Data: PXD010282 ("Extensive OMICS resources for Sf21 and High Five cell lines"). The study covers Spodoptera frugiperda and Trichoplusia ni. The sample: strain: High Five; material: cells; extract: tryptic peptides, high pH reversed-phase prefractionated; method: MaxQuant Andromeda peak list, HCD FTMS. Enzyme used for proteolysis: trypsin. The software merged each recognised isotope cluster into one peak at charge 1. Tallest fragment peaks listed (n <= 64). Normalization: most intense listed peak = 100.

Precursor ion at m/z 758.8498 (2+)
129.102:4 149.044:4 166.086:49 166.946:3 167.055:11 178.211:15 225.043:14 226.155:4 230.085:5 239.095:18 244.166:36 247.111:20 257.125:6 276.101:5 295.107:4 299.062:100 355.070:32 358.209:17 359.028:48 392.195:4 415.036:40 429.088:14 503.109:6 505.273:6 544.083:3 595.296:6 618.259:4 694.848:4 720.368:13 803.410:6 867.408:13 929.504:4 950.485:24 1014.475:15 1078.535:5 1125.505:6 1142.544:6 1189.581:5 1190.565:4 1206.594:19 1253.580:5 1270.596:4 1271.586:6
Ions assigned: 244.166 -> y2 +PK | 358.209 -> y3 +N | 505.273 -> y4 +F | 720.368 -> y6 +SQ | 867.408 -> y7 +M[Oxidation] | 1014.475 -> y8 +F | 1142.544 -> y9 +Q | 1270.596 -> y10 +Q | 247.111 -> b2 +VM[Oxidation] | 129.102 -> y1-H2O | 226.155 -> y2-H2O | 803.410 -> y7-CH4SO | 1078.535 -> y9-CH4SO | 1125.505 -> y9-NH3 | 1206.594 -> y10-CH4SO | 1253.580 -> y10-NH3
Best match: VM[Oxidation]QQFM[Oxidation]SQFNPK (99%)
PTMs: oxidation on M2 and oxidation on M6
Molecular formula: C66H101N17O20S2
Theoretical neutral mass: 1515.6850 Da
Mass error: +0.0 ppm
Intensity explained: 29%
Bond coverage: 8 of 11
Measured neutral mass: 1515.685 Da
Order not fixed by the main ion series: V1-M2, S7-Q8, P11-K12